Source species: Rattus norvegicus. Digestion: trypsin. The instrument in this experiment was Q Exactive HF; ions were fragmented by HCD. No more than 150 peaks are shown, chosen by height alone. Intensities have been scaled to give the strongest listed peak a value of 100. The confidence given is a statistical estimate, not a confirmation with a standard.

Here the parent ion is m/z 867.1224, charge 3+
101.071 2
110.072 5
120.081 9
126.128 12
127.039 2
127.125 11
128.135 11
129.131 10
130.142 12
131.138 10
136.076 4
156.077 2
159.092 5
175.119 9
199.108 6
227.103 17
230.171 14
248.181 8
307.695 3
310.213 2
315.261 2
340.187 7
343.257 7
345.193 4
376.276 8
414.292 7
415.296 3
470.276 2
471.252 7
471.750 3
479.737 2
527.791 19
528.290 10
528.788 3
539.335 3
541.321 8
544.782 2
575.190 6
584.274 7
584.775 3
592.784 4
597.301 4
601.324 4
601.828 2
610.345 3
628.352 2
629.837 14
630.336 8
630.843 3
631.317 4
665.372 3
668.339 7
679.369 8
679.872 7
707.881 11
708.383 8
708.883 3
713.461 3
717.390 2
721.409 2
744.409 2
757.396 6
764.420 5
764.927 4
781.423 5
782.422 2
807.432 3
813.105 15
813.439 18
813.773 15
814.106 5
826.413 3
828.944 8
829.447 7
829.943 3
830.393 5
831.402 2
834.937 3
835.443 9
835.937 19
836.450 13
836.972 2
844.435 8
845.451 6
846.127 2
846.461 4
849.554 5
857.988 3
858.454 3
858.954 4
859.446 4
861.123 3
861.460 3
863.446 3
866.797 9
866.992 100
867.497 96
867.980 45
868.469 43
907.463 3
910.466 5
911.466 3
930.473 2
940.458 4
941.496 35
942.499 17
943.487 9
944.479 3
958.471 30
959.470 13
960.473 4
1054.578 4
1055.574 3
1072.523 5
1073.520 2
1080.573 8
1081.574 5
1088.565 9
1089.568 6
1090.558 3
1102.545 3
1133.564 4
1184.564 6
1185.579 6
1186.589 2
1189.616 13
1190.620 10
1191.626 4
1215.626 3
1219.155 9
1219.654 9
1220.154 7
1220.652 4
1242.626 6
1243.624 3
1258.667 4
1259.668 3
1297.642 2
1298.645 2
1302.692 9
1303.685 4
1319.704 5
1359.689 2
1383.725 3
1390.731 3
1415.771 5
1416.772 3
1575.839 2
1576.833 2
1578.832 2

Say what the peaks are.
175.119 y(1) +R | 610.345 y(5) | 941.496 y(8) +PSF | 471.252 y(8)++ | 1088.565 y(9) +F | 544.782 y(9)++ | 1189.616 y(10) +T | 1302.692 y(11) +L | 1415.771 y(12) +L | 345.193 b(1) +(tmt)-D | 541.321 b(3) +PV | 628.352 b(4) +S | 757.396 b(5) +E | 844.435 b(6) +S | 958.471 b(7) +N | 1184.564 b(9) +PE | 1297.642 b(10) +L | 826.413 b(6)-H2O | 940.458 b(7)-H2O | 930.473 a(7) | 861.123 p-H2O+++ | 340.187 int. PEL | 101.071 Q immonium | 110.072 H immonium | 120.081 F immonium | 230.171 cleaved tag | 126.128 reporter ion | 127.125 reporter ion | 128.135 reporter ion | 129.131 reporter ion | 130.142 reporter ion | 131.138 reporter ion | 471.750 y(8)++ isotope | 861.460 p-H2O+++ isotope | 942.499 y(8) isotope | 959.470 b(7) isotope | 960.473 b(7) 2nd isotope | 1089.568 y(9) isotope | 1190.620 y(10) isotope | 1191.626 y(10) 2nd isotope | 1298.645 b(10) isotope | 1303.685 y(11) isotope | 1416.772 y(12) isotope

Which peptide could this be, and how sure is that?
(tmt)-DPVSESNPELLTFPSFHQGLR
Assignment confidence: 99%

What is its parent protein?
Cadherin-1 (Cdh1, Q9R0T4), residues 134 to 154.

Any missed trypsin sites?
The peptide contains none.

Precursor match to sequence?
The theoretical m/z is 867.1166, which gives an error of +6.6 ppm.

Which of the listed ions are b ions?
b1, b3, b4, b5, b6, b7, b9 and b10.